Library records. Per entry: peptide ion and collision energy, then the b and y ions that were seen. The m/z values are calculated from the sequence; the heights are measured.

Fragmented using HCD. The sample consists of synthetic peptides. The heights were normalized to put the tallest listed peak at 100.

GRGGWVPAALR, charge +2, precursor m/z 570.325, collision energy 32
175.119 = 90% <y1+>
214.130 = 28% <b2+>
264.169 = 3% <y5++>
271.151 = 2% <b3+>
288.203 = 5% <y2+>
307.164 = 2% <b6++>
313.703 = 1% <y6++>
328.173 = 2% <b4+>
355.690 = 10% <b7++>
359.240 = 3% <y3+>
391.209 = 11% <b8++>
426.727 = 8% <b9++>
430.277 = 3% <y4+>
483.269 = 1% <b10++>
514.252 = 6% <b5+>
527.330 = 100% <y5+>
541.815 = 6% <y10++>
613.320 = 46% <b6+>
626.398 = 25% <y6+>
710.373 = 1% <b7+>
781.410 = 15% <b8+>
812.478 = 8% <y7+>
852.448 = 30% <b9+>
869.499 = 9% <y8+>
926.521 = 50% <y9+>
965.532 = 23% <b10+>

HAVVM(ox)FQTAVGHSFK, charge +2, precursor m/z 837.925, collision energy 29
147.113 = 4% <y1+>
209.103 = 100% <b2+>
294.181 = 9% <y2+>
308.172 = 51% <b3+>
381.213 = 20% <y3+>
407.240 = 26% <b4+>
518.272 = 10% <y4+>
554.276 = 9% <b5+>
575.294 = 32% <y5+>
647.822 = 6% <b12++>
674.362 = 11% <y6+>
684.342 = 4% <y12++>
691.338 = 13% <b13++>
701.344 = 6% <b6+>
733.877 = 4% <y13++>
745.399 = 12% <y7+>
764.872 = 5% <b14++>
769.395 = 8% <y14++>
829.403 = 41% <b7+>
846.447 = 13% <y8+>
930.450 = 3% <b8+>
974.505 = 10% <y9+>
1001.487 = 7% <b9+>
1100.556 = 8% <b10+>
1121.574 = 18% <y10+>
1157.577 = 8% <b11+>
1268.609 = 16% <y11+>
1294.636 = 4% <b12+>
1367.678 = 23% <y12+>
1381.668 = 2% <b13+>
1466.746 = 21% <y13+>
1537.783 = 5% <y14+>

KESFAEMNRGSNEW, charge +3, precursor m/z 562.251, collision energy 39
205.097 = 100% <y1+>
258.145 = 27% <b2+>
345.177 = 11% <b3+>
492.245 = 12% <b4+>
547.258 = 5% <b9++>
563.282 = 14% <b5+>
619.285 = 7% <b11++>
676.307 = 20% <b12++>
692.325 = 9% <b6+>
862.380 = 8% <y7+>
993.421 = 4% <y8+>

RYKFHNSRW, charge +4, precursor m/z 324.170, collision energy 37
205.097 = 10% <y1+>
224.637 = 2% <b3++>
244.803 = 2% <b5+++>
298.171 = 6% <b4++>
320.172 = 69% <b2+>
350.170 = 44% <y5++>
361.198 = 19% <y2+>
366.701 = 11% <b5++>
423.704 = 3% <y6++>
467.238 = 2% <b7++>
562.273 = 100% <y4+>
595.335 = 3% <b4+>
699.332 = 14% <y5+>
846.401 = 5% <y6+>

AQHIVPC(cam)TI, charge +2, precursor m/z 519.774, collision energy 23
132.102 = 18% <y1+>
233.150 = 36% <y2+>
323.687 = 4% <b6++>
337.162 = 7% <b3+>
393.180 = 5% <y3+>
403.703 = 10% <b7++>
450.246 = 22% <b4+>
454.226 = 43% <b8++>
490.233 = 96% <y4+>
549.314 = 100% <b5+>
806.398 = 31% <b7+>
907.445 = 24% <b8+>

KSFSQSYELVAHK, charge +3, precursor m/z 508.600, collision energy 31
147.113 = 40% <y1+>
216.134 = 10% <b2+>
227.642 = 5% <y4++>
284.172 = 51% <y2+>
289.650 = 7% <b5++>
333.166 = 9% <b6++>
348.706 = 8% <y6++>
355.209 = 70% <y3+>
363.203 = 6% <b3+>
414.698 = 4% <b7++>
430.237 = 17% <y7++>
450.235 = 13% <b4+>
454.277 = 85% <y4+>
473.753 = 10% <y8++>
479.219 = 6% <b8++>
537.783 = 4% <y9++>
567.361 = 100% <y5+>
578.293 = 38% <b5+>
581.299 = 15% <y10++>
585.295 = 10% <b10++>
665.325 = 71% <b6+>
689.344 = 13% <b12++>
696.404 = 93% <y6+>
698.349 = 16% <y12++>
828.389 = 29% <b7+>
859.467 = 23% <y7+>
946.499 = 20% <y8+>
957.431 = 35% <b8+>
1070.515 = 7% <b9+>
1161.590 = 5% <y10+>

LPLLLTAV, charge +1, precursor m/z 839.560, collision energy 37
118.086 = 1% <y1+>
189.123 = 2% <y2+>
211.144 = 82% <b2+>
290.171 = 1% <y3+>
324.228 = 100% <b3+>
403.255 = 1% <y4+>
437.312 = 29% <b4+>
550.396 = 2% <b5+>
651.444 = 1% <b6+>
722.481 = 1% <b7+>
726.476 = 1% <y7+>

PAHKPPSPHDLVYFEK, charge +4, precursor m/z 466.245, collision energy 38
147.113 = 95% <y1+>
169.097 = 28% <b2+>
217.629 = 23% <b4++>
266.156 = 94% <b5++>
276.155 = 78% <y2+>
306.156 = 65% <b3+>
317.172 = 19% <b9+++>
355.514 = 95% <b10+++>
358.198 = 12% <b7++>
393.209 = 7% <b11+++>
406.724 = 8% <b8++>
423.224 = 100% <y3+>
434.251 = 66% <b4+>
457.237 = 7% <y7++>
475.254 = 35% <b9++>
525.766 = 38% <y8++>
531.304 = 5% <b5+>
532.767 = 88% <b10++>
565.295 = 7% <y14+++>
574.293 = 46% <y9++>
586.287 = 96% <y4+>
589.309 = 46% <b11++>
638.844 = 18% <b12++>
666.335 = 11% <y11++>
685.356 = 49% <y5+>
714.862 = 24% <y12++>
720.375 = 6% <b13++>
798.440 = 18% <y6+>
913.467 = 28% <y7+>
1050.526 = 9% <y8+>

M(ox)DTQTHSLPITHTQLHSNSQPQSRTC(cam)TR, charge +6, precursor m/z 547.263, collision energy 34
175.119 = 24% <y1+>
263.070 = 4% <b2+>
335.835 = 7% <y8+++>
390.693 = 5% <y6++>
454.722 = 11% <y7++>
503.248 = 100% <y8++>
520.243 = 8% <y13+++>
567.278 = 9% <y9++>
610.794 = 26% <y10++>
634.306 = 20% <y16+++>
667.815 = 15% <y11++>
679.993 = 11% <y17+++>
693.346 = 11% <y5+>
711.331 = 32% <y12++>
713.675 = 16% <y18+++>
751.370 = 6% <y19+++>
779.861 = 11% <y13++>
780.378 = 11% <y6+>
783.721 = 8% <y20+++>
836.403 = 6% <y14++>
900.432 = 5% <y15++>
950.956 = 7% <y16++>

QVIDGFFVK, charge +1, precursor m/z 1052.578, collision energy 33
147.113 = 35% <y1+>
228.134 = 59% <b2+>
246.181 = 44% <y2+>
341.218 = 18% <b3+>
393.250 = 67% <y3+>
456.245 = 14% <b4+>
513.267 = 16% <b5+>
540.318 = 24% <y4+>
597.340 = 100% <y5+>
660.335 = 19% <b6+>
712.366 = 49% <y6+>
807.404 = 9% <b7+>
825.451 = 39% <y7+>

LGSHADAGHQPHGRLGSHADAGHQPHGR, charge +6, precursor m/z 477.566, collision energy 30
171.113 = 8% <b2+>
175.119 = 3% <y1+>
185.103 = 5% <y3++>
232.140 = 9% <y2+>
233.630 = 19% <y4++>
349.169 = 12% <y10+++>
366.188 = 5% <y6++>
369.199 = 8% <y3+>
395.204 = 3% <b4+>
423.696 = 9% <b9++>
430.218 = 19% <y8++>
466.252 = 100% <y4+>
474.564 = 21% <b14+++>
487.726 = 42% <b10++>
487.731 = 42% <y9++>
523.250 = 13% <y10++>
551.609 = 5% <y16+++>
560.277 = 10% <b17+++>
581.268 = 12% <b6+>
594.311 = 11% <y5+>
597.295 = 14% <y17+++>
605.963 = 11% <b18+++>
629.642 = 43% <b19+++>
629.646 = 43% <y18+++>
652.305 = 5% <b7+>
709.326 = 17% <b8+>
710.671 = 10% <b22+++>
711.343 = 14% <b14++>

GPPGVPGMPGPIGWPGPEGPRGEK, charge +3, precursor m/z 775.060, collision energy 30
147.113 = 13% <y1+>
155.081 = 24% <b2+>
252.134 = 4% <b3+>
309.156 = 19% <b4+>
408.224 = 64% <b5+>
435.227 = 13% <y8++>
463.738 = 3% <y9++>
512.265 = 80% <y10++>
562.298 = 4% <b7+>
605.304 = 8% <y11++>
633.815 = 6% <y12++>
643.352 = 12% <y6+>
693.339 = 20% <b8+>
738.883 = 6% <y14++>
767.394 = 7% <y15++>
815.920 = 41% <y16++>
847.413 = 18% <b10+>
869.448 = 13% <y8+>
881.441 = 8% <y17++>
926.469 = 26% <y9+>
958.478 = 80% <y19++>
1023.522 = 100% <y10+>
1024.512 = 36% <b22++>
1057.550 = 9% <b12+>
1114.571 = 23% <b13+>
1266.623 = 9% <y12+>
1300.651 = 11% <b14+>

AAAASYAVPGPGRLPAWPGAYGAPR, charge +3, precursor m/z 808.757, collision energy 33
143.081 = 8% <b2+>
175.119 = 4% <y1+>
214.119 = 14% <b3+>
272.172 = 3% <y2+>
285.156 = 5% <b4+>
372.188 = 2% <b5+>
394.706 = 2% <y8++>
400.230 = 2% <y4+>
535.251 = 5% <b6+>
563.294 = 3% <y5+>
606.288 = 4% <b7+>
628.333 = 3% <y12++>
634.331 = 3% <y6+>
691.352 = 2% <y7+>
705.357 = 1% <b8+>
783.420 = 3% <y15++>
788.405 = 9% <y8+>
811.931 = 4% <y16++>
860.458 = 100% <y17++>
909.992 = 15% <y18++>
945.510 = 17% <y19++>
974.484 = 1% <y9+>
1027.042 = 8% <y20++>
1070.558 = 12% <y21++>
1106.077 = 4% <y22++>
1141.595 = 2% <y23++>
1142.574 = 7% <y11+>
1255.658 = 2% <y12+>